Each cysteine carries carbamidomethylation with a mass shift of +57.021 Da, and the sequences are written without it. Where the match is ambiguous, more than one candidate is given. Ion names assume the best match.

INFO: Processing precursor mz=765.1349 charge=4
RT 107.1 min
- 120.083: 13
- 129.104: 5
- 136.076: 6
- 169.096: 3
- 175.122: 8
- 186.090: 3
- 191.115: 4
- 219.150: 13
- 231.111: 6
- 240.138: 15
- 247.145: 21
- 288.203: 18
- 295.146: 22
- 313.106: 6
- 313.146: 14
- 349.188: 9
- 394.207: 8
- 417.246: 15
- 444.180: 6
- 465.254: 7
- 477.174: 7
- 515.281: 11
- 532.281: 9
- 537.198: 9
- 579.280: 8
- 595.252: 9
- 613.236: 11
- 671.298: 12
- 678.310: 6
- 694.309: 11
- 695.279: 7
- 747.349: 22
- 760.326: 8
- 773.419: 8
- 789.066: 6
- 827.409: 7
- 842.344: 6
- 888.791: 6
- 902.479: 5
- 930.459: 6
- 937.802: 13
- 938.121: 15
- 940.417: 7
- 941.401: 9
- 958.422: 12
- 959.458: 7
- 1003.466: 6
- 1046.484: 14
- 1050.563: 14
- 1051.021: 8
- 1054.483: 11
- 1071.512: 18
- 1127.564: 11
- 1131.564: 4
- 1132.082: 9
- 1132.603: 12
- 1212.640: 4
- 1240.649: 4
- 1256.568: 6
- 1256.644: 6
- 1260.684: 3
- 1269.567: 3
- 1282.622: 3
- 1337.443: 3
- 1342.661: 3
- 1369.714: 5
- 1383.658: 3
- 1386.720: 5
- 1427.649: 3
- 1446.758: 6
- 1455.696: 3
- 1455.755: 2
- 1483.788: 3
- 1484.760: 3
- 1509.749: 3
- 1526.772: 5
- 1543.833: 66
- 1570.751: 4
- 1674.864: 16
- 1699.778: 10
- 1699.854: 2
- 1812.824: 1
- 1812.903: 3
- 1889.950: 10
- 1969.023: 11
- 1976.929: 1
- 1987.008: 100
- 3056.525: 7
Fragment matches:
1987.008,y17
1543.833,y13
295.146,int FF
247.145,b2
1071.512,b9
288.203,y2
1674.864,y14
417.246,y3
1050.563,y18 2+
1046.484,y8-NH3
120.083,immonium F
219.150,a2
937.802,y24 3+
958.422,b8
694.309,b6
1054.483,b9-NH3
515.281,y13 3+
1969.023,y17-H2O
1889.950,y16
532.281,y4
941.401,b8-NH3
1132.082,y19 2+
175.122,y1
394.207,b3
940.417,b8-H2O
465.254,b4
888.791,y23 3+
1446.758,y12
136.076,immonium Y
1526.772,y13-NH3
169.096,int PA
1383.658,b12
Matches:
1. VFFANDTYLPSQMPAALKPYRDDELR (99%)
Explained intensity: 58% | Cleavages seen: 15 of 25 | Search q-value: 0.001 | Neutral mass: 3056.510 Da

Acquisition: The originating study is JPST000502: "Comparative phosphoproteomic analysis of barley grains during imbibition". Conditions of this sample: organism: Hordeum vulgare; strain: Golden Promise; material: embryo; extract: phosphopeptide enrichment (HAMMOC, titania). Digestion enzyme: trypsin. Instrument of acquisition: TripleTOF 5600.